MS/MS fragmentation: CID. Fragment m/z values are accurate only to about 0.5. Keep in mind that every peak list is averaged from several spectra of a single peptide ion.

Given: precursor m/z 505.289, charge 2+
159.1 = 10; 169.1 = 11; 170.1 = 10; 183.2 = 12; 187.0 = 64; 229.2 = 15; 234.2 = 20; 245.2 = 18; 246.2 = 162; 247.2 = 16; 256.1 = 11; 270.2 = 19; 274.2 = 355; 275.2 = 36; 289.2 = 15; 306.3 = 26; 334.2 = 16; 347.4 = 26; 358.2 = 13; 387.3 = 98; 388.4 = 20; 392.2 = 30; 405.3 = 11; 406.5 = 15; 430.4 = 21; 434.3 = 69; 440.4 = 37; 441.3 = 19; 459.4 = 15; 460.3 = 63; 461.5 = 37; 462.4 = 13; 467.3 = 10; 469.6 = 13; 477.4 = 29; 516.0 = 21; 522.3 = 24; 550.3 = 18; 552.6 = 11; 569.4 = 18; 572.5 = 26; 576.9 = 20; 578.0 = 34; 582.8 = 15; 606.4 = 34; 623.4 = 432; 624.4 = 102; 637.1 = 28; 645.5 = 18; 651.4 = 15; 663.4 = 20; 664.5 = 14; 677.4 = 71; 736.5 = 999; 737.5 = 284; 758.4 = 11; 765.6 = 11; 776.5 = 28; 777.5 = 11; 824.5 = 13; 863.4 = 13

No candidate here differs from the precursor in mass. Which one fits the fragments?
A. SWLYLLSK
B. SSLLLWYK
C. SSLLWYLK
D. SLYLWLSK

A. Matches (b and y ions) = 12 for A, 2 for B, 2 for C and 8 for D.

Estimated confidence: 99%
Peak identities: 736.5 (y6); 623.4 (y5); 274.2 (b2); 737.5 (y6 isotope); 246.2 (a2); 624.4 (y5 isotope); 387.3 (b3); 460.3 (y4); 606.4 (y5-NH3); 776.5 (b6); 347.4 (y3); 522.3 (a4); 663.4 (b5); 388.4 (b3 isotope); 777.5 (b6 isotope)